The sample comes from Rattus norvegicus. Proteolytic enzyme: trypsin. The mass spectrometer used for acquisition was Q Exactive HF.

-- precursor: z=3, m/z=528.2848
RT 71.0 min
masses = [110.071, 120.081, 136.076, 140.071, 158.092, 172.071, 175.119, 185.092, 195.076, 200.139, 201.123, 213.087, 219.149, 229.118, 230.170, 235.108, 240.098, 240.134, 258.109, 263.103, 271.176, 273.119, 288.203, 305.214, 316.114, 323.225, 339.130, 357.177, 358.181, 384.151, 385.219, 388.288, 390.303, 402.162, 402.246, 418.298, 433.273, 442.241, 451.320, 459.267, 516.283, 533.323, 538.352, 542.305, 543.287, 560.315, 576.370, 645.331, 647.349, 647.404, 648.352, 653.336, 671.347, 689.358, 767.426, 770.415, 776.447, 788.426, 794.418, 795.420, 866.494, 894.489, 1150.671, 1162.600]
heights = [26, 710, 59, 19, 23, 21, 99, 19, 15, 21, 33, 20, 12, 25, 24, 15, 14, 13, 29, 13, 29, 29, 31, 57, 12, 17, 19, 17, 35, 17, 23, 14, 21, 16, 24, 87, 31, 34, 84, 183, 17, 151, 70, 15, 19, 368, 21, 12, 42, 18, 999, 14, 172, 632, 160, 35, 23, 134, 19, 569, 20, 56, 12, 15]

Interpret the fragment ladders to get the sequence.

The precursor has m/z 528.2848 and charge 3+, which gives a neutral mass of 1581.833 Da.

y ladder, read from the C-terminal end, beginning with water plus a proton (19.018):
y1 175.119: +156.101 = R
y2 288.203: +113.084 = L/I
y3 402.246: +114.043 = N
y4 459.267: +57.021 = G
y5 560.315: +101.048 = T
y6 689.358: +129.043 = E
y7 788.426: +99.068 = V
From the final y ion to the whole peptide (MH+): 794.41 = unidentified residues

b series, N-terminal residue first, counted from a proton (1.007):
b1 418.298: +417.291 = L/I with the terminal +304.21
b2 533.323: +115.025 = D
b3 648.352: +115.029 = D
b4 795.420: +147.068 = F
b5 894.489: +99.069 = V

The peptide matched here is (tmtpro)-LDDFVETGNIR; its mass is calculated as 1581.832 Da. The masses do not tell L from I, so that choice is not read from the ladders.

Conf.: very strong
Peak identities:
| m/z | ion |
|---|---|
| 648.352 | b3 |
| 120.081 | Imm-F |
| 689.358 | y6 |
| 795.420 | b4 |
| 560.315 | y5 |
| 459.267 | y4 |
| 671.347 | y6-H2O |
| 767.426 | a4 |
| 533.323 | b2 |
| 788.426 | y7 |
| 175.119 | y1 |
| 418.298 | b1 |
| 305.214 | tag ion |
| 894.489 | b5 |
| 770.415 | y7-H2O |
| 442.241 | y4-NH3 |
| 201.123 | int(VE-CO) |
| 288.203 | y2 |
| 271.176 | y2-NH3 |
| 273.119 | int(TGN) |
| 229.118 | int(VE) |
| 402.246 | y3 |
| 385.219 | y3-NH3 |
| 158.092 | y1-NH3 |
| 390.303 | a1 |
| 172.071 | int(GN) |
| 866.494 | a5 |
| 543.287 | y5-NH3 |
| 402.162 | int(ETGN) |
| 235.108 | int(DF-CO) |
| 542.305 | y5-H2O |
| 263.103 | int(DF) |